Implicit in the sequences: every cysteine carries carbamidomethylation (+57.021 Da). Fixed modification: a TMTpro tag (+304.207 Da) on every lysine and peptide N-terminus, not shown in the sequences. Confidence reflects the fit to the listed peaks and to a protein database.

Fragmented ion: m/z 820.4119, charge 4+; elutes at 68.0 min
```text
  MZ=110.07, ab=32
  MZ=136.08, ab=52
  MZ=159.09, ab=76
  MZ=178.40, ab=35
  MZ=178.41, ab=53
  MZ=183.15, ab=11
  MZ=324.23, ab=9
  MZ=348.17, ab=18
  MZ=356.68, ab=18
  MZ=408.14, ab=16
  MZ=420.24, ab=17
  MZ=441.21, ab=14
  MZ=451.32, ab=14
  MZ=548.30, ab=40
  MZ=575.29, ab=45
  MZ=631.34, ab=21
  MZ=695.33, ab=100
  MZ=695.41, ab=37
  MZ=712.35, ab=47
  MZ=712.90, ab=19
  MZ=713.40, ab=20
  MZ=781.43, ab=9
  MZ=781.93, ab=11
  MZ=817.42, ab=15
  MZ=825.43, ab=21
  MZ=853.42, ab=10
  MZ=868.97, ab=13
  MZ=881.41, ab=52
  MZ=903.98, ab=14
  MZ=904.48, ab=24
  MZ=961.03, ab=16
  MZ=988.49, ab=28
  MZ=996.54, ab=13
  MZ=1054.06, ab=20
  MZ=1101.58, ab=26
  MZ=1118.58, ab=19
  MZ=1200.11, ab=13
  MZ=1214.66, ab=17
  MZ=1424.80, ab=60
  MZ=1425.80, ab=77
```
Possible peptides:
#1 DQM[+15.9949]WYEDALASSHPIILYLHGNAGTR (confident)
Modifications: oxidation on M3
Theoretical neutral mass: 3277.6151 Da
Precursor error: +1.0 ppm
Intensity explained: 76%
Backbone bonds with an ion: 13 of 25
Protein match: Lysophosphatidylserine lipase ABHD12 (ABHD12, Q8N2K0)
Assigned peaks:
ion	m/z
y6	575.29
y7	712.35
y7(2+)	356.68
y8	825.43
y9	988.49
y10	1101.58
y11	1214.66
y13	1424.80
y13(2+)	712.90
y14(2+)	781.43
y17(2+)	903.98
b1	420.24
b2	548.30
b3	695.33
b4	881.41
b3-64	631.34
b4-64	817.42
a4	853.42
internal-PII	324.23
internal-YED	408.14
imm(H)	110.07
imm(Y)	136.08
imm(W)	159.09
y13(2+) M+1	713.40
y14(2+) M+1	781.93
y17(2+) M+1	904.48
y13 M+1	1425.80

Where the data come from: The sample was prepared from Homo sapiens. Peptides were produced with trypsin as the protease. Spectra from Orbitrap Fusion Lumos, fragmentation method HCD.